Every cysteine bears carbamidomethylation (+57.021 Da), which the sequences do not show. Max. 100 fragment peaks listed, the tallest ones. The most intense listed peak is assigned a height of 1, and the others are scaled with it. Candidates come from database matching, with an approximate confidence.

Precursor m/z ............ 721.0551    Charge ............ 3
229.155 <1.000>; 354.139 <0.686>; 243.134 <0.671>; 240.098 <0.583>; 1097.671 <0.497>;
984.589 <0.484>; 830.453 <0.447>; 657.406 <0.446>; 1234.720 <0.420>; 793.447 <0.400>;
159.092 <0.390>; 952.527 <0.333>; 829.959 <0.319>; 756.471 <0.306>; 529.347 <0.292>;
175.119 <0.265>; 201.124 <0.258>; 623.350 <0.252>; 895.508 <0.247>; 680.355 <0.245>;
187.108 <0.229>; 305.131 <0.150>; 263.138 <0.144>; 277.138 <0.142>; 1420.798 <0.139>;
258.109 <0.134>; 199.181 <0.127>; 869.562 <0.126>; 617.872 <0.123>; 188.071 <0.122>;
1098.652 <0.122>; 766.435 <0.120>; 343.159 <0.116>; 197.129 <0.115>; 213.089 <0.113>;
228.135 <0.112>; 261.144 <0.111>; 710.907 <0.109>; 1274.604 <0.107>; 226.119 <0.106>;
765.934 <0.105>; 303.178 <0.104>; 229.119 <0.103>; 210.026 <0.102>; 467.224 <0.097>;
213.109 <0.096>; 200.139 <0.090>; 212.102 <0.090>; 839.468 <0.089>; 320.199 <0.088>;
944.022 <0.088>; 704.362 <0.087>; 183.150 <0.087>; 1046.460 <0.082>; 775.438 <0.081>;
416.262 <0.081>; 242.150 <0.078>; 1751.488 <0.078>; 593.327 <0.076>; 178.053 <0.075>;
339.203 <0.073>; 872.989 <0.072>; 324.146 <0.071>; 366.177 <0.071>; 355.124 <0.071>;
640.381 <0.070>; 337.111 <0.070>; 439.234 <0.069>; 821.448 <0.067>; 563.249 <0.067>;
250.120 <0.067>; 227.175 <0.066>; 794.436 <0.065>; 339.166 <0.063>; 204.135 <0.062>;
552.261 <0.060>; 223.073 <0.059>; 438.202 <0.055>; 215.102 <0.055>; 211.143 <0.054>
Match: EQNLQQWHLDLVQLIQR - 99%
Chemical formula: C96H153N29O28
Organism: Homo sapiens
Assignments: 354.139 b3-H2O | 240.098 b2-H2O | 1097.671 y9 | 984.589 y8 | 830.453 y13-NH3++ | 657.406 y5 | 1234.720 y10 | 159.092 imm(W) | 952.527 y15++ | 829.959 y13-H2O++ | 756.471 y6 | 529.347 y4 | 175.119 y1 | 201.124 int. LD-CO | 895.508 y14++ | 1420.798 y11 | 258.109 b2 | 199.181 int. LI-CO | 869.562 y7 | 617.872 y10++ | 766.435 y12-H2O++ 13C | 228.135 int. NL | 710.907 y11++ | 1274.604 b10-H2O | 765.934 y12-H2O++ | 303.178 y2 | 229.119 int. LD | 467.224 b4-H2O | 200.139 int. NL-CO | 944.022 y15-NH3++ | 416.262 y3 | 242.150 int. LQ | 324.146 int. WH | 366.177 int. HLD | 355.124 b3-NH3 | 640.381 y5-NH3 | 227.175 int. LI | 552.261 int. WHLD

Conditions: The sample originates from Homo sapiens. Conditions of this sample: material: lung tissue; clinical group: adjacent non-malignant lung tissue; method: nanoLC-MS/MS, Q Exactive Plus, data-dependent, label-free. Which fragmentation method? HCD.